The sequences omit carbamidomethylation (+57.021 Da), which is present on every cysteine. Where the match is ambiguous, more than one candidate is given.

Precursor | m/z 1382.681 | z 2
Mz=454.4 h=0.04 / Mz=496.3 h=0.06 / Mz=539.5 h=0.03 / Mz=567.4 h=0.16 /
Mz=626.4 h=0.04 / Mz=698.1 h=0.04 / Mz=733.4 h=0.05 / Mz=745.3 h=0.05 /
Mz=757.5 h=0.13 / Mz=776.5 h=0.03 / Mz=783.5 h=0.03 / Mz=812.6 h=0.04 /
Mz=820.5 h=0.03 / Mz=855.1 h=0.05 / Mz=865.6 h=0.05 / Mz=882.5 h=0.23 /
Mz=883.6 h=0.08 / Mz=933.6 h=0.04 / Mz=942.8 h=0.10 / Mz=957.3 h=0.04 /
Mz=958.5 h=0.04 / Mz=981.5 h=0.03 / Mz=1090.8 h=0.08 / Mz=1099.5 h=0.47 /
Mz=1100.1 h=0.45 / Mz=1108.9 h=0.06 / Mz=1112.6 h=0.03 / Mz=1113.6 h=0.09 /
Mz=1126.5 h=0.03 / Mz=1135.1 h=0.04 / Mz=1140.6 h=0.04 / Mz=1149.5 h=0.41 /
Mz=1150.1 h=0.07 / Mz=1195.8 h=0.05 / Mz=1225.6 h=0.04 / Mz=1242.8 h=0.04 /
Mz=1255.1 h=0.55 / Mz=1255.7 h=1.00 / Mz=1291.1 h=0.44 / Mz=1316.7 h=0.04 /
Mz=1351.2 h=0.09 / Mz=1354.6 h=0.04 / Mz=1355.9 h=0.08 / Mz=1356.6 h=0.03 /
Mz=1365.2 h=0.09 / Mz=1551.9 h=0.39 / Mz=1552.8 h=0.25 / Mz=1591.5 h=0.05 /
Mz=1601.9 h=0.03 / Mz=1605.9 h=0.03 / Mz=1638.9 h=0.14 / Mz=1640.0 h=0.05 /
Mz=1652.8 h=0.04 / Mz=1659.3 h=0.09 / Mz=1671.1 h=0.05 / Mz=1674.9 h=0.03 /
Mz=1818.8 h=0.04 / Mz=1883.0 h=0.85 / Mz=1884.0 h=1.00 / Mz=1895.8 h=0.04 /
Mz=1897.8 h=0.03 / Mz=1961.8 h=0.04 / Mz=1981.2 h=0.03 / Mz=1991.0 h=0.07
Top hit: LAAPDVPSMPFSPVLENEIMMNPEK[Label:13C(6)15N(2)], probability 99%
Calculated monoisotopic mass: 2763.3413 Da | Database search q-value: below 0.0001 | Source protein: Pyruvate dehydrogenase E1 component subunit beta (NWMN_1422, A0A0H3KGN6) | Position in protein: 292-316 | Neutral mass: 2763.347 Da | Order not fixed by the main ion series: L1-A2, P4-D5, P7-M9, P10-F11, P13-V14, N17-I19, M21-K25
Marked peaks: {"a(6)": 539.5, "b(6)": 567.4, "y(5)": 626.4, "b(8)-H2O": 733.4, "y(6)": 757.5, "y(13)(2+)": 776.5, "b(9)": 882.5, "b(9) isotope": 883.6, "y(8)-H2O": 981.5, "y(19)(2+)": 1099.5, "y(9)": 1113.6, "y(20)(2+)": 1149.5, "b(12)-H2O": 1195.8, "y(10)-NH3": 1225.6, "y(10)": 1242.8, "y(22)(2+)": 1255.1, "y(23)(2+)": 1291.1, "y(11)": 1355.9, "y(13)": 1551.9, "y(13) isotope": 1552.8, "y(14)": 1638.9, "y(14) isotope": 1640.0, "y(16)": 1883.0, "y(16) isotope": 1884.0, "b(19)-NH3": 1991.0}

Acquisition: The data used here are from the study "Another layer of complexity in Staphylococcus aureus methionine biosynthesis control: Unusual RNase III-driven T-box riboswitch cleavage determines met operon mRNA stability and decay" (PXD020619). Derived from Staphylococcus aureus subsp. aureus str. Newman. Proteins were cut into peptides with trypsin. The technique used to fragment the peptides was CID. Low-resolution MS/MS; allow 0.5 m/z on fragment masses.